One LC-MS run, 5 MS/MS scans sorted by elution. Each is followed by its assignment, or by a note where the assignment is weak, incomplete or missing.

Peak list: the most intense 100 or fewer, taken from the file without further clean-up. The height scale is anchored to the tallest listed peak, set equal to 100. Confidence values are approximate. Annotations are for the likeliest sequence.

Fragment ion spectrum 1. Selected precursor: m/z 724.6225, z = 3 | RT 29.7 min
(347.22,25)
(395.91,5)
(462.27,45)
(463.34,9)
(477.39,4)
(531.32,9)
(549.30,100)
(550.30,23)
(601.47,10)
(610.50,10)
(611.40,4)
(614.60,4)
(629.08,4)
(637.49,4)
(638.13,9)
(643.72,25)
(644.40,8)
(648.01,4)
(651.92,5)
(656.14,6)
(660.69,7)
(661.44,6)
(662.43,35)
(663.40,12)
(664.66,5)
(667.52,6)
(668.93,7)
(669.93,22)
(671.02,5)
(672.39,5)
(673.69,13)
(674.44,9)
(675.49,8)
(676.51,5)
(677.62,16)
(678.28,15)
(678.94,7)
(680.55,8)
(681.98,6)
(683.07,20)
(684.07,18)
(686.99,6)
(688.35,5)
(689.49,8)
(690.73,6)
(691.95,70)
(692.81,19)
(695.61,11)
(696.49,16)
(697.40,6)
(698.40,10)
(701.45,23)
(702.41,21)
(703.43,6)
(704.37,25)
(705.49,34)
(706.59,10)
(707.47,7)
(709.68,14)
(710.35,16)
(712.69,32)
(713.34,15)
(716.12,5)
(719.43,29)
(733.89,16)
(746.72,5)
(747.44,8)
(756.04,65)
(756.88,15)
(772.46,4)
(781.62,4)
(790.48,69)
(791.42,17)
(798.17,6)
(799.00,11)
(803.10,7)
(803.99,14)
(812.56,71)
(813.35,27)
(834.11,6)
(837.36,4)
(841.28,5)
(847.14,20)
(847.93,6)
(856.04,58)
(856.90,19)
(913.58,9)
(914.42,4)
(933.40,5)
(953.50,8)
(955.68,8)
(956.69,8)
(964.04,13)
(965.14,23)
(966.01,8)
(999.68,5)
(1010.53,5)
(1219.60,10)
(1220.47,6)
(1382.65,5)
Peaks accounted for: 347.22 -> y3+ +TAR, 462.27 -> y4+ +D, 549.30 -> y5+ +S, 662.43 -> y6+ +L, 719.43 -> y7+ +G, 790.48 -> y8+ +A, 953.50 -> y9+ +Y, 477.39 -> y9++, 1010.53 -> y10+ +G, 965.14 -> y17++, 610.50 -> b11++, 691.95 -> b12++ +Y, 756.04 -> b14++ +AG, 812.56 -> b15++ +L, 856.04 -> b16++ +S, 913.58 -> b17++ +D, 964.04 -> b18++ +T, 644.40 -> y6-H2O+, 701.45 -> y7-H2O+, 772.46 -> y8-H2O+, 531.32 -> y5-H2O+ or b9++, 601.47 -> b11-H2O++ or b6+, 463.34 -> y4+ iso1, 550.30 -> y5+ iso1, 663.40 -> y6+ iso1, 791.42 -> y8+ iso1
Interpretation: DGAPLM[+15.9949]YDETGYAGLSDTAR and an iron(III) ion in place of three protons (+52.911 Da), position not fixed by the fragments [90%]
Protein: Glutamine synthetase (glnA1, P9WN39)

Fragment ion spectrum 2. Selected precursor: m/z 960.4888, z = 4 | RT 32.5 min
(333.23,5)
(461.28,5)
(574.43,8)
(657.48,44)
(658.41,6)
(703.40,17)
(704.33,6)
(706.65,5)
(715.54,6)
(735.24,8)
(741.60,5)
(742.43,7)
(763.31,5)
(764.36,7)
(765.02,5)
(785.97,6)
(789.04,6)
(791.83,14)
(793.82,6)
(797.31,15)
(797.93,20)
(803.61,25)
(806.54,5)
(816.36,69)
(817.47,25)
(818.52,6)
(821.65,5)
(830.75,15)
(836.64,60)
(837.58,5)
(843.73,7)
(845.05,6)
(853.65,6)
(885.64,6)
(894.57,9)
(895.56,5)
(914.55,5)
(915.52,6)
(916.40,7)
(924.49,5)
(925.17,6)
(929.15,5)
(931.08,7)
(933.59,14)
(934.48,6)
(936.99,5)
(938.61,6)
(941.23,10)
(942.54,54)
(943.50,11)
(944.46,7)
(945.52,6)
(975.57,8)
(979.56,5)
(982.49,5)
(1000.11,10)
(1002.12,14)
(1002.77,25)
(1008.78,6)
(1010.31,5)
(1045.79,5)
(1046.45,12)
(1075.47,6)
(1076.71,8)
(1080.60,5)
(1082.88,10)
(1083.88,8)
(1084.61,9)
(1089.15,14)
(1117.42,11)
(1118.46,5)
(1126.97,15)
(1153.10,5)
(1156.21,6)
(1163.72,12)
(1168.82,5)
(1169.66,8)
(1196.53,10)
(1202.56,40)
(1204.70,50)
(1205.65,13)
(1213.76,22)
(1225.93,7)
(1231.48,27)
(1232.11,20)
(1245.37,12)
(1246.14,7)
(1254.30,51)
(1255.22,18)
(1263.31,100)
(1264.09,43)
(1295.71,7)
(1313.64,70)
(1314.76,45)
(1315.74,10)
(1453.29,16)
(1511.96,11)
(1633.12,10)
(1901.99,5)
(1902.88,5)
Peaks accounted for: 333.23 -> y3+ +VSK, 461.28 -> y4+ +Q, 574.43 -> y5+ +L, 703.40 -> y6+ +E, 816.36 -> y7+ +I, 915.52 -> y8+ +V, 1002.77 -> y9+ +S, 1117.42 -> y10+ +D, 1313.64 -> y12+ +PV, 657.48 -> y12++, 836.64 -> y16++, 1156.21 -> y23++, 1202.56 -> y36+++, 1231.48 -> y37+++ +S, 735.24 -> b7+, 1075.47 -> b10+ +SPR, 715.54 -> b14++, 765.02 -> b15++ +V, 894.57 -> b18++ +TGT, 1084.61 -> b22++, 1163.72 -> b24++ +GT, 1263.31 -> b26++ +TV, 1633.12 -> b33++, 1295.71 -> y12-H2O+, 704.33 -> y6+ iso1, 817.47 -> y7+ iso1, 1118.46 -> y10+ iso1, 1314.76 -> y12+ iso1
Interpretation: FSQASVDSPRPAGEVTGTN[+0.9840]PPAGTTVPVDSVIELQVSK [75%] / FSQASVDSPRPAGEVTGTNPPAGTTVPVDSVIELQVSK via the M+1 peak [10%]
Protein: Serine/threonine-protein kinase PknB (pknB, P9WI81)

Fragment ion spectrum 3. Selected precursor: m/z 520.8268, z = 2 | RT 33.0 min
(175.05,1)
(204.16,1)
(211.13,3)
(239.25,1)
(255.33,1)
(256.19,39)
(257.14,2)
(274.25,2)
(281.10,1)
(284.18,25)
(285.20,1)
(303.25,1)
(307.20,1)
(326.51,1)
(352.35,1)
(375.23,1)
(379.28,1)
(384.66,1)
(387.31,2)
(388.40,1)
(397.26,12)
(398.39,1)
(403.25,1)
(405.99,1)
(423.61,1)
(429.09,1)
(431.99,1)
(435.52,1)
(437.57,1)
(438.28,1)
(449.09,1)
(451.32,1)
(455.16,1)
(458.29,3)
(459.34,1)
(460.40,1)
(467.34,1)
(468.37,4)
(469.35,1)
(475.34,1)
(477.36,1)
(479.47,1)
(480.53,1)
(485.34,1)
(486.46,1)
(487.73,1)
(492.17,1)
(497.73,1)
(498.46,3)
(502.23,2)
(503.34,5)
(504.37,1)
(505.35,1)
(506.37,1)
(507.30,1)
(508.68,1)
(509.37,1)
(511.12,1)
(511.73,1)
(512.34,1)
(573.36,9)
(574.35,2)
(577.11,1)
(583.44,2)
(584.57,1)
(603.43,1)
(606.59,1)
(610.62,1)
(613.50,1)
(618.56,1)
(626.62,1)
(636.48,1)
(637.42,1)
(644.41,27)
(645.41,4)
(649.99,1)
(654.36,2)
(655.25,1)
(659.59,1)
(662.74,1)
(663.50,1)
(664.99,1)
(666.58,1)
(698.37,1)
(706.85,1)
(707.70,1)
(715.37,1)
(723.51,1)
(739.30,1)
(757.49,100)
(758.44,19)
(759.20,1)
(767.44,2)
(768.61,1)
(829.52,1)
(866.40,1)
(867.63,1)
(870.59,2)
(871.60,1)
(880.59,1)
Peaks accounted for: 387.31 -> y3+ +IVR, 458.29 -> y4+ +A, 573.36 -> y5+ +D, 644.41 -> y6+ +A, 757.49 -> y7+ +L, 870.59 -> y8+ +I, 284.18 -> b2+ +[+57.0215]-LI, 397.26 -> b3+ +L, 468.37 -> b4+ +A, 767.44 -> b7+ +DAI, 256.19 -> a2+, 388.40 -> y3+ iso1, 398.39 -> b3+ iso1, 459.34 -> y4+ iso1, 469.35 -> b4+ iso1, 574.35 -> y5+ iso1, 645.41 -> y6+ iso1, 758.44 -> y7+ iso1, 768.61 -> b7+ iso1, 871.60 -> y8+ iso1
Interpretation: [+57.0215]-LILADAIVR [85%]
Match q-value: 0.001
Protein: Probable cytosol aminopeptidase (pepA, P9WHT3)

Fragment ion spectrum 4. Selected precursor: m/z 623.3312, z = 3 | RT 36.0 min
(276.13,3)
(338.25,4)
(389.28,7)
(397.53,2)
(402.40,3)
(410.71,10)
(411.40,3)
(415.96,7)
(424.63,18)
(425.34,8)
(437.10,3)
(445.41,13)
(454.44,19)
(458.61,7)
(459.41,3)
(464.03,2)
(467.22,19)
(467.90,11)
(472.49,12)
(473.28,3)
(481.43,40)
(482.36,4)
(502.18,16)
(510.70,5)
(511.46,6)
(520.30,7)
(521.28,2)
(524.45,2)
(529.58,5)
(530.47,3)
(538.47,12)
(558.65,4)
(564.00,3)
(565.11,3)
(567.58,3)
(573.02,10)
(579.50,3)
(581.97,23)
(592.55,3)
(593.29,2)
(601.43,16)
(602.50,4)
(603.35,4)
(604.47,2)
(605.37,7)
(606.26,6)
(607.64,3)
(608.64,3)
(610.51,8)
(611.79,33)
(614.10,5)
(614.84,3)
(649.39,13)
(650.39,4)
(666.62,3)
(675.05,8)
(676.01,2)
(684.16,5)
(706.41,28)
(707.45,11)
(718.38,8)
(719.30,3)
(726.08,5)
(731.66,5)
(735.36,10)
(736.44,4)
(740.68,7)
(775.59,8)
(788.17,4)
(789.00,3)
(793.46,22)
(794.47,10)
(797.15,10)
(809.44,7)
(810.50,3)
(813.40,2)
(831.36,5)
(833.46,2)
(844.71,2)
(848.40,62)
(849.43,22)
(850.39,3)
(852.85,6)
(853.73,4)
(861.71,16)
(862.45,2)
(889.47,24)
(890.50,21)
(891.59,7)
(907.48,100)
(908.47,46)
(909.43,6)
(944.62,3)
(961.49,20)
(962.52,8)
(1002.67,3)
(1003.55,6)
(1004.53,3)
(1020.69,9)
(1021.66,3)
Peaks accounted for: 276.13 -> y2+ +EK, 389.28 -> y3+ +L, 649.39 -> y5+ +FI, 706.41 -> y6+ +G, 793.46 -> y7+ +S, 907.48 -> y8+ +N, 454.44 -> y8++, 1020.69 -> y9+ +I, 520.30 -> b4+, 735.36 -> b6+ +TN, 848.40 -> b7+ +L, 424.63 -> b7++, 961.49 -> b8+ +I, 481.43 -> b8++, 538.47 -> b9++ +N, 581.97 -> b10++ +S, 797.15 -> b14++, 861.71 -> b15++ +E, 889.47 -> y8-H2O+, 445.41 -> y8-H2O++, 718.38 -> b6-NH3+, 831.36 -> b7-NH3+, 472.49 -> b8-H2O++, 573.02 -> b10-H2O++, 601.43 -> b11-H2O++, 675.05 -> y12++ or b12-H2O++, 521.28 -> b4+ iso1, 650.39 -> y5+ iso1, 707.45 -> y6+ iso1, 719.30 -> b6-NH3+ iso1, 736.44 -> b6+ iso1, 794.47 -> y7+ iso1, 849.43 -> b7+ iso1, 908.47 -> y8+ iso1, 962.52 -> b8+ iso1, 1021.66 -> y9+ iso1
Interpretation: DKM[+31.9898]LTNLINSGFILEK [85%]
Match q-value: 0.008
Protein: Glutamine synthetase (glnA1, P9WN39)

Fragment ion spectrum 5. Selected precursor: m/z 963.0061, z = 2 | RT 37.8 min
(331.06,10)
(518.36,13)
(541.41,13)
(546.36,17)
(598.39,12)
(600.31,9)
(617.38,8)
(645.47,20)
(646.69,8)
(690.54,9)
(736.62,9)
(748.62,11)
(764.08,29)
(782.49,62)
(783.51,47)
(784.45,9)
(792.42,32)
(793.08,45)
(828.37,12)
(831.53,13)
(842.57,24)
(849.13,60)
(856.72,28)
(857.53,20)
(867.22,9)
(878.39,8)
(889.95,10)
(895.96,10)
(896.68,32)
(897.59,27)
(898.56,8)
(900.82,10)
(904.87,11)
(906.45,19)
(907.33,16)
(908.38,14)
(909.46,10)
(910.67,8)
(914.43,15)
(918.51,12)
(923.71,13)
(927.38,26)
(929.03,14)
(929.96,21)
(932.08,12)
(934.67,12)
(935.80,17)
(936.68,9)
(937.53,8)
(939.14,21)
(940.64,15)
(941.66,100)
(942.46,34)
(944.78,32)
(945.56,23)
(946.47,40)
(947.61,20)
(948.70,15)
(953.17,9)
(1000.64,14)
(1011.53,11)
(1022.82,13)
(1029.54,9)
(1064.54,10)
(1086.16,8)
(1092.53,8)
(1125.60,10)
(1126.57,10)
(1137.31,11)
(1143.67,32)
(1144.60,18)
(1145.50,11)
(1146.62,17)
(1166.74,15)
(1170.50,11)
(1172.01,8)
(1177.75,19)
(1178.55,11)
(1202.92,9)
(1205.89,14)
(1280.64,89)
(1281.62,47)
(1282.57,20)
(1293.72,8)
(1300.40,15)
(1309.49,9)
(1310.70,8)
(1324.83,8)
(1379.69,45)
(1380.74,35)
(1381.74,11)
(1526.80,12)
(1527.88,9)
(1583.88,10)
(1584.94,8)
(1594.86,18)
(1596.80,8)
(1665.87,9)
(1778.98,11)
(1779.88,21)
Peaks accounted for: 541.41 -> y5+, 598.39 -> y6+ +G, 782.49 -> y8+ +PS, 1280.64 -> y13+, 1379.69 -> y14+ +V, 690.54 -> y14++, 1526.80 -> y15+ +F, 764.08 -> y15++, 1583.88 -> y16+ +G, 792.42 -> y16++, 849.13 -> y17++ +L, 546.36 -> b5+, 645.47 -> b6+ +V, 918.51 -> b9+ +DGT, 1029.54 -> b10+ +E[-18.0106], 1143.67 -> b11+ +N, 1594.86 -> b16+, 1665.87 -> b17+ +A, 1778.98 -> b18+ +I, 1011.53 -> b10-H2O+, 1125.60 -> b11-H2O+, 1126.57 -> b11-NH3+, 518.36 -> a5+, 617.38 -> a6+, 896.68 -> y9+ or y18-H2O++, 1144.60 -> b11+ iso1, 1281.62 -> y13+ iso1, 1380.74 -> y14+ iso1, 1527.88 -> y15+ iso1, 1584.94 -> y16+ iso1
Interpretation: DLLGFVDGTE[-18.0106]NPSGPIAIK [45%] / DLLGFVD[-18.0106]GTENPSGPIAIK [25%] / DLLGFVDGT[-18.0106]ENPSGPIAIK [15%]
Protein: Dye-decolorizing peroxidase (dyp, I6Y4U9)

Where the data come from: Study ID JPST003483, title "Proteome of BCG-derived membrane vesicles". The sample was taken from Mycobacterium tuberculosis variant bovis BCG. The digestion used trypsin. Acquired on LTQ Orbitrap Velos Pro. Fragments were measured at unit resolution, so match them within 0.5 m/z.